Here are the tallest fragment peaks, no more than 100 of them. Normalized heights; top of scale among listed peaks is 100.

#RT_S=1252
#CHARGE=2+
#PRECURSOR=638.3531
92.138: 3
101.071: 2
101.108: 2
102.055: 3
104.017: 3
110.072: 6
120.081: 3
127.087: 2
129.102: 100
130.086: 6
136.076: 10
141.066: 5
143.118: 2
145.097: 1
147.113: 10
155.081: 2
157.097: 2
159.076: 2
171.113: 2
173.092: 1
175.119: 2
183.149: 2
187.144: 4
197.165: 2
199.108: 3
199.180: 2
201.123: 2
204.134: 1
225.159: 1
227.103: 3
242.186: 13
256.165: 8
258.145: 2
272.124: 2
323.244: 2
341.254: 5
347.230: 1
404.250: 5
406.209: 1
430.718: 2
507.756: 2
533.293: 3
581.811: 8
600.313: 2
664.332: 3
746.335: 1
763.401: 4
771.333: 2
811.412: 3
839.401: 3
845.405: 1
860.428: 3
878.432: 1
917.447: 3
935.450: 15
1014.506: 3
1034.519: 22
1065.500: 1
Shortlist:
1. IKVGDVMEGTVK	secure, 99%
PTMs: none
Monoisotopic mass: 1274.6904 Da
Mass error: +1.0 ppm
Backbone bonds with an ion: 10 of 11
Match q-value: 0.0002
Neutral mass: 1274.692 Da
Annotated peaks: 147.11: y1, 347.23: y3, 404.25: y4, 533.29: y5, 664.33: y6, 763.40: y7, 878.43: y8, 935.45: y9, 1034.52: y10, 581.81: y11(2+), 242.19: b2, 341.25: b3, 129.10: y1-18, 130.09: y1-17, 917.45: y9-18, 225.16: b2-17, 323.24: b3-18, 258.15: int(GTV), 272.12: int(VGD), 101.11: imm K, 102.06: imm E
Probable second peptide in the scan: VAYREGYPEVGSYYEK/3 at m/z 637.30, with 171.11: b2, 746.34: y6, 839.40: b7, 845.41: y7, 1065.50: b9

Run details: The sample originates from Roseburia intestinalis L1-82. Sample details: strain: L1-82; genome: PRJNA30005; medium: YCFA with 0.5% acetylated galactoglucomannan; time: mid-exponential phase. The protease used was trypsin. Instrument: Q Exactive (fragmentation by HCD).